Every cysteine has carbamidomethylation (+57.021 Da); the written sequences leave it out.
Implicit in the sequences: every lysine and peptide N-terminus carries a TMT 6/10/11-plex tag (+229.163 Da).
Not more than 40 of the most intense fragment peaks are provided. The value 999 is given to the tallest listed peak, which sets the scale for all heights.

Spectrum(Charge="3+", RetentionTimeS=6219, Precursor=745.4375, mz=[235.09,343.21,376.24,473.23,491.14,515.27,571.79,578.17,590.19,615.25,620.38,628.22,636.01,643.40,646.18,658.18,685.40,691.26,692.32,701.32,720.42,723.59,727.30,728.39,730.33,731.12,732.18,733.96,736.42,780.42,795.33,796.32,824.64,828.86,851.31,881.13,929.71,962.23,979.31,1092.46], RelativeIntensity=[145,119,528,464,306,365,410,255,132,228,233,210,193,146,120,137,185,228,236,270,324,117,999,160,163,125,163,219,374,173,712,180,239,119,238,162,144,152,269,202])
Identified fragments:
mz,ion
376.24,y1 +K
491.14,y2 +D
578.17,y3 +S
691.26,y4 +L
851.31,y5 +C
979.31,y6 +Q
1092.46,y7 +I
720.42,y10^2 +PHL
343.21,b1 +L
795.33,b5
515.27,b7^2 +PH
571.79,b8^2 +L
628.22,b9^2 +I
692.32,b10^2 +Q
828.86,b12^2 +CL
796.32,b5+i
Sequence: LPELIPHLIQCLSDK
Match confidence: 0.99
PTMs: only the fixed ones | Formula: C96[13C]8H174N22[15N]2O27S | Calculated mass: 2233.2910 Da | Share of listed intensity explained: 46% | Bonds covered: 10 of 14 | Observed mass: 2233.291 Da

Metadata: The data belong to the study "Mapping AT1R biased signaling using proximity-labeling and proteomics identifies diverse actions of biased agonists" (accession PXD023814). Organism(s): Homo sapiens. The protein sample was treated with trypsin for digestion. Fragmentation | CID. Fragment tolerance: 0.5 m/z.